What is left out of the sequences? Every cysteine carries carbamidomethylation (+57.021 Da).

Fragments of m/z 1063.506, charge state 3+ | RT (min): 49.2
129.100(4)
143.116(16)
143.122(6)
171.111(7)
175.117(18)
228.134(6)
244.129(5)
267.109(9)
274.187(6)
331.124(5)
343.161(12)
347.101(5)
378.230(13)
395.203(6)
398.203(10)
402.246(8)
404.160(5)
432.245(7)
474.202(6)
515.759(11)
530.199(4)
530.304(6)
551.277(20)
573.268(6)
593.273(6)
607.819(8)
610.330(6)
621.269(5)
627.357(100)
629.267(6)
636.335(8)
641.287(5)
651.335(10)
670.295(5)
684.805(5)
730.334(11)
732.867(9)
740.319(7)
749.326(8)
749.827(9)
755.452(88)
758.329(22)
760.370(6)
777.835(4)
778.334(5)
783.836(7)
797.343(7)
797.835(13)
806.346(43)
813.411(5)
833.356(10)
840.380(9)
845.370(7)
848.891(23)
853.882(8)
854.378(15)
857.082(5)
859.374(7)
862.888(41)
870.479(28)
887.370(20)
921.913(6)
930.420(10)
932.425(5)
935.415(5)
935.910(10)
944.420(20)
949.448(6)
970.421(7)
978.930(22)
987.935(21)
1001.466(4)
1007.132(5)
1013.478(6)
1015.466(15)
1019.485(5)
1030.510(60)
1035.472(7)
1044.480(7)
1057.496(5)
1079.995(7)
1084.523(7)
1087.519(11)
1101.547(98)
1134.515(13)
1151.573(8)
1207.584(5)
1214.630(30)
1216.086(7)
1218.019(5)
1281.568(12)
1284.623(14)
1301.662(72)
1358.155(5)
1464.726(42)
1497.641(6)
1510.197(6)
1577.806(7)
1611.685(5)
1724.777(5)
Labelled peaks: 175.117: y1, 274.187: y2, 402.246: y3, 530.304: y4, 627.357: y5, 755.452: y6, 378.230: y6^2, 870.479: y7, 1030.510: y8, 515.759: y8^2, 1101.547: y9, 551.277: y9^2, 1214.630: y10, 607.819: y10^2, 1301.662: y11, 651.335: y11^2, 1464.726: y12, 732.867: y12^2, 1577.806: y13, 1087.519: y18^2, 1151.573: y19^2, 1216.086: y20^2, 1284.623: y21^2, 1358.155: y22^2, 171.111: b2, 228.134: b3, 343.161: b4, 474.202: b5, 621.269: b6, 758.329: b7, 887.370: b8, 1015.466: b9, 1281.568: b11, 641.287: b11^2, 684.805: b12^2, 1497.641: b13, 749.326: b13^2, 1611.685: b14, 806.346: b14^2, 1724.777: b15, 862.888: b15^2, 944.420: b16^2, 987.935: b17^2, 1044.480: b18^2, 1079.995: b19^2, 610.330: y5-NH3, 1013.478: y8-NH3, 1084.523: y9-NH3, 1207.584: y20-NH3^2, 740.319: b7-H2O, 1134.515: b10-H2O, 797.343: b14-H2O^2, 797.835: b14-NH3^2, 853.882: b15-H2O^2, 854.378: b15-NH3^2, 935.415: b16-H2O^2, 935.910: b16-NH3^2, 978.930: b17-H2O^2, 1035.472: b18-H2O^2, 143.116: a2, 593.273: a6, 730.334: a7, 859.374: a8, 1057.496: parent-H2O^3, 244.129: internal DK, 267.109: internal HE, 331.124: internal SEN, 347.101: internal ACD, 395.203: internal HEK, 404.160: internal CDK, 749.827: b13^2 13C
Sequence: GIGDMFHEKHESENLYSIACDKPQQVR, probability 99%
PTMs: only the fixed ones; Chemical formula: C136H210N40O45S2; Matched intensity: 86%; Cleavages seen: 24 of 26; Measured neutral mass: 3187.496 Da

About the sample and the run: Sample from Homo sapiens. Conditions of this sample: clinical group: histologically normal; time: fetal; material: liver; extract: basic reversed-phase peptide fractionation; method: basic reversed-phase fractionation, LTQ Orbitrap Elite; fraction: 06. The experiment used HCD for fragmentation.